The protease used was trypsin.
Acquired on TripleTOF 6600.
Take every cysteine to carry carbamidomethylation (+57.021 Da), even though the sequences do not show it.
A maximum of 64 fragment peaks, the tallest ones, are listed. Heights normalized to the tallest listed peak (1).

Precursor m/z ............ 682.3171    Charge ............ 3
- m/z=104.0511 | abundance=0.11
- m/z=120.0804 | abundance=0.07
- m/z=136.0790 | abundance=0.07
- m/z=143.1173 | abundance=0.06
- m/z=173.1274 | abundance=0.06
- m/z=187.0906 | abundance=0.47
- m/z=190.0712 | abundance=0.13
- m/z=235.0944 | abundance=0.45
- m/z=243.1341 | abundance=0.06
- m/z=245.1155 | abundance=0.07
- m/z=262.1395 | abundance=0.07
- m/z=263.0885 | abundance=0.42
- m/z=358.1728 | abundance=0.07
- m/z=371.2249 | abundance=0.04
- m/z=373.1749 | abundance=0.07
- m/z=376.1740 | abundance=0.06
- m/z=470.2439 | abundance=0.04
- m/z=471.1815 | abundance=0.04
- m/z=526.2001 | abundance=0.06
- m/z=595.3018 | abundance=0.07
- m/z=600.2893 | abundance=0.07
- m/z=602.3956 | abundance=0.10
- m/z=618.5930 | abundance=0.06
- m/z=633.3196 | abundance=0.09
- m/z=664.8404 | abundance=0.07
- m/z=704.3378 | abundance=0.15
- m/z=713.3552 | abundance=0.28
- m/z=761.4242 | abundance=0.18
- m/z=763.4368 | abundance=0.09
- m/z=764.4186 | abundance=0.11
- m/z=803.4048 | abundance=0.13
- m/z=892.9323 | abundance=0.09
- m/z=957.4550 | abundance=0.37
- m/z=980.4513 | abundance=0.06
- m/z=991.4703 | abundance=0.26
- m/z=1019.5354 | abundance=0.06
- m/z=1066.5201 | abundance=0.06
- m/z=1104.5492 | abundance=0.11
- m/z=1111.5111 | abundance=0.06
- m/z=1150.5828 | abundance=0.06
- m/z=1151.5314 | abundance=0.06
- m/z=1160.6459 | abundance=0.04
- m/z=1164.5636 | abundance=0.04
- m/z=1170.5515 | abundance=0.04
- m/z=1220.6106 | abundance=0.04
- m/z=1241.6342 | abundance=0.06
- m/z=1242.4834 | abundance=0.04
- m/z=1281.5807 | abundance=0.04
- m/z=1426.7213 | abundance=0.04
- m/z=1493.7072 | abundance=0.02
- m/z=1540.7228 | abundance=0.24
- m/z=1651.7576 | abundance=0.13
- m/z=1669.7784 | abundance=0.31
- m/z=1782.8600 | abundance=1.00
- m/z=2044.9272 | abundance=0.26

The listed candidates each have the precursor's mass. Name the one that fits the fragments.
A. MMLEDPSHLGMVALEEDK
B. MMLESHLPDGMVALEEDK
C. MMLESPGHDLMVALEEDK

A, sequence MMLEDPSHLGMVALEEDK. Per candidate, the matched b and y ions number 16 for A, 12 for B and 11 for C.

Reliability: almost certain, 99%
Ions assigned: {"imm. M": 104.0511, "y3-H2O++": 187.0906, "a2": 235.0944, "int LE": 243.1341, "y2-NH3": 245.1155, "y2": 262.1395, "b2": 263.0885, "y3-H2O": 373.1749, "b3": 376.1740, "y5": 633.3196, "y12++": 664.8404, "y6": 704.3378, "y13++": 713.3552, "y7": 803.4048, "y17++": 957.4550, "y9": 991.4703, "y10": 1104.5492, "b10": 1111.5111, "y11": 1241.6342, "y14": 1540.7228, "y15-H2O": 1651.7576, "y15": 1669.7784, "y16": 1782.8600}